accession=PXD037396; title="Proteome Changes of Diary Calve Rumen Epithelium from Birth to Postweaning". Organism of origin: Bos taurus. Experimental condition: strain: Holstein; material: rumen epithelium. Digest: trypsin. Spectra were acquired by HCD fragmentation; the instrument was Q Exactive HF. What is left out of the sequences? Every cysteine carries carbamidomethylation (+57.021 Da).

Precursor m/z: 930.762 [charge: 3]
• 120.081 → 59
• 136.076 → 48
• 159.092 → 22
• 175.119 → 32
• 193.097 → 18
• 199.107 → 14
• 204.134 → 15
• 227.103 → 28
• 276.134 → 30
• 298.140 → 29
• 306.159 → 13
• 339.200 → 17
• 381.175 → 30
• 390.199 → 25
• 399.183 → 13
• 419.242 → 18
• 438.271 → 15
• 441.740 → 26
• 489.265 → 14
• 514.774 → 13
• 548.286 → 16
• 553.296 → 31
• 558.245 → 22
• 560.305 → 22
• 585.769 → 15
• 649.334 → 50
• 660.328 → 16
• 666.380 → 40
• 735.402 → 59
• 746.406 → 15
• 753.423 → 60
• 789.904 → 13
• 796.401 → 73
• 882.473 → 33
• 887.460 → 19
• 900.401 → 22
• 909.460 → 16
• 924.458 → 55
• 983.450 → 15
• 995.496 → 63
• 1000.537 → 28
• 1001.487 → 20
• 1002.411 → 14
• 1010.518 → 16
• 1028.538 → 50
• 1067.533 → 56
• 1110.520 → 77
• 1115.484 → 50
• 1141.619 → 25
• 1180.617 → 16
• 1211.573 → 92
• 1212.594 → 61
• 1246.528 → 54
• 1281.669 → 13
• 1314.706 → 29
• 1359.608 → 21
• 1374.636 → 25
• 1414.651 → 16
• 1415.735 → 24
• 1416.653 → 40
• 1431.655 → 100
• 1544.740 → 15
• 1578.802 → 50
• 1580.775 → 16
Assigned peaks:
- y1+ +R, 175.12
- y2+ +M, 306.16
- y3+ +L, 419.24
- y4+ +E, 548.29
- y5+ +T, 649.33
- y6+ +F, 796.40
- y7+ +Q, 924.46
- y8+ +A, 995.50
- y9+ +D, 1110.52
- y10+ +T, 1211.57
- y11+ +Y, 1374.64
- y12+ +G, 1431.66
- y13+ +L, 1544.74
- b7+, 900.40
- b9+ +TN, 1115.48
- b9++, 558.25
- b10+ +M, 1246.53
- b11+ +L, 1359.61
- internal-QF, 276.13
- F immonium, 120.08
- Y immonium, 136.08
- W immonium, 159.09
Best hit: LDWSHNFTNMLGYTDAQFTELMR
Confidence in the match: secure, 99%
Modifications: none; Calculated mass: 2789.2578 Da; Matched intensity: 47%; Bond coverage: 15 of 22; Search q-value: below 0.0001; Species: Bos taurus; Measured neutral mass: 2789.264 Da; Order taken from the database: L1-F7, T8-N9